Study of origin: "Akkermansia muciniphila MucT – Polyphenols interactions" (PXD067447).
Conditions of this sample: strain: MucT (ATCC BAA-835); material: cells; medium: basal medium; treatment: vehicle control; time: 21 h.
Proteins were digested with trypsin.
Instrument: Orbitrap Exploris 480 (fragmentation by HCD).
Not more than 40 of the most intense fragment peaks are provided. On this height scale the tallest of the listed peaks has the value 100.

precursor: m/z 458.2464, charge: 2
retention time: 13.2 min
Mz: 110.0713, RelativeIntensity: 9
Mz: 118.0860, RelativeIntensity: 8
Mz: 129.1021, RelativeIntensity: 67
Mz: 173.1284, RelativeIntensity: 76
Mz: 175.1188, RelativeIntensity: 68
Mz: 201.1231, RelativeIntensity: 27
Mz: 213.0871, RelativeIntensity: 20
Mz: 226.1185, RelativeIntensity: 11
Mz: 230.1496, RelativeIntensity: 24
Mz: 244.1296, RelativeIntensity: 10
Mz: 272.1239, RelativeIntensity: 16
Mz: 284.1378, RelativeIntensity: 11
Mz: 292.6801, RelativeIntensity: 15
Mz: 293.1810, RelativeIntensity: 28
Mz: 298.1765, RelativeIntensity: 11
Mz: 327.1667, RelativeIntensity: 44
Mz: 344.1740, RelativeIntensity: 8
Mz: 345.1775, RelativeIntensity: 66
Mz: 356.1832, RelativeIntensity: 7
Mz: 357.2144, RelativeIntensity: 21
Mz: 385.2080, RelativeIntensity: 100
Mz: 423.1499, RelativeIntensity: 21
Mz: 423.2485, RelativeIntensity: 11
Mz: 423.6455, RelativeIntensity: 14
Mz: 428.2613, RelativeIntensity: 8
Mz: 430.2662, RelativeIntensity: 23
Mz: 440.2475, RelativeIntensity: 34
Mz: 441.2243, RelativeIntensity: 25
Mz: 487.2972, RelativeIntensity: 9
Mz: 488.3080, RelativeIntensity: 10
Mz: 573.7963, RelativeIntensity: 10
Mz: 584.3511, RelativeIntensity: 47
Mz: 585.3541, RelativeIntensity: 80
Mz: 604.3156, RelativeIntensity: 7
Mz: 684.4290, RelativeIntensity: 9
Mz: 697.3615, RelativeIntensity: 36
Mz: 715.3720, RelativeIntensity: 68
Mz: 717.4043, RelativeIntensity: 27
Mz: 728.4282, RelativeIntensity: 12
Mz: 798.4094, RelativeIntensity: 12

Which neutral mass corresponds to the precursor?
914.478 Da, where the mass equals 2 times (m/z − 1.00728).

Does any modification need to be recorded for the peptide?
Nope.

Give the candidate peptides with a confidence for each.
SLARPGDTV 98%

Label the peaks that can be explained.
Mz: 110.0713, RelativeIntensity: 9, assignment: unknown
Mz: 118.0860, RelativeIntensity: 8, assignment: y1
Mz: 129.1021, RelativeIntensity: 67, assignment: unknown
Mz: 173.1284, RelativeIntensity: 76, assignment: a2
Mz: 175.1188, RelativeIntensity: 68, assignment: unknown
Mz: 201.1231, RelativeIntensity: 27, assignment: b2
Mz: 213.0871, RelativeIntensity: 20, assignment: unknown
Mz: 226.1185, RelativeIntensity: 11, assignment: unknown
Mz: 230.1496, RelativeIntensity: 24, assignment: unknown
Mz: 244.1296, RelativeIntensity: 10, assignment: unknown
Mz: 272.1239, RelativeIntensity: 16, assignment: unknown
Mz: 284.1378, RelativeIntensity: 11, assignment: unknown
Mz: 292.6801, RelativeIntensity: 15, assignment: unknown
Mz: 293.1810, RelativeIntensity: 28, assignment: unknown
Mz: 298.1765, RelativeIntensity: 11, assignment: unknown
Mz: 327.1667, RelativeIntensity: 44, assignment: unknown
Mz: 344.1740, RelativeIntensity: 8, assignment: unknown
Mz: 345.1775, RelativeIntensity: 66, assignment: unknown
Mz: 356.1832, RelativeIntensity: 7, assignment: unknown
Mz: 357.2144, RelativeIntensity: 21, assignment: unknown
Mz: 385.2080, RelativeIntensity: 100, assignment: unknown
Mz: 423.1499, RelativeIntensity: 21, assignment: unknown
Mz: 423.2485, RelativeIntensity: 11, assignment: unknown
Mz: 423.6455, RelativeIntensity: 14, assignment: unknown
Mz: 428.2613, RelativeIntensity: 8, assignment: b4
Mz: 430.2662, RelativeIntensity: 23, assignment: unknown
Mz: 440.2475, RelativeIntensity: 34, assignment: unknown
Mz: 441.2243, RelativeIntensity: 25, assignment: unknown
Mz: 487.2972, RelativeIntensity: 9, assignment: unknown
Mz: 488.3080, RelativeIntensity: 10, assignment: unknown
Mz: 573.7963, RelativeIntensity: 10, assignment: unknown
Mz: 584.3511, RelativeIntensity: 47, assignment: unknown
Mz: 585.3541, RelativeIntensity: 80, assignment: unknown
Mz: 604.3156, RelativeIntensity: 7, assignment: unknown
Mz: 684.4290, RelativeIntensity: 9, assignment: unknown
Mz: 697.3615, RelativeIntensity: 36, assignment: b7
Mz: 715.3720, RelativeIntensity: 68, assignment: y7
Mz: 717.4043, RelativeIntensity: 27, assignment: unknown
Mz: 728.4282, RelativeIntensity: 12, assignment: unknown
Mz: 798.4094, RelativeIntensity: 12, assignment: b8

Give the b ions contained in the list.
b2, b4, b7 and b8.

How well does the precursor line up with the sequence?
The m/z calculates to 458.2483, so the error is -4.3 ppm.